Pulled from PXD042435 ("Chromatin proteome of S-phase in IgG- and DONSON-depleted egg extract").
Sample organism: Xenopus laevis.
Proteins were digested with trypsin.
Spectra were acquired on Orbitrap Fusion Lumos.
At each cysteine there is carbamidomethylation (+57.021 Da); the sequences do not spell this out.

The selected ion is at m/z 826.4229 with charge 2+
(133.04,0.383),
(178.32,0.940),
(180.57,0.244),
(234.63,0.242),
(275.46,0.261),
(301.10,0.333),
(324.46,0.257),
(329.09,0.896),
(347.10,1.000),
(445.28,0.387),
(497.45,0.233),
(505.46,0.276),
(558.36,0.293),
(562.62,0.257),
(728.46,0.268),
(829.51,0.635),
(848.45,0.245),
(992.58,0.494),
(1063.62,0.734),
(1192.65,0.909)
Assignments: 445.28 -> y4, 558.36 -> y5, 728.46 -> y7, 829.51 -> y8, 992.58 -> y9, 1063.62 -> y10, 1192.65 -> y11, 347.10 -> b3, 329.09 -> b3-H2O, 133.04 -> immonium C(cam)
Peptide: EGCIEAYTGIIQGLK, 0.50; alternatively EGCLEAYTGIIQGLK, 0.50
The I/L forms fit the peaks equally well.
Observed mass: 1650.831 Da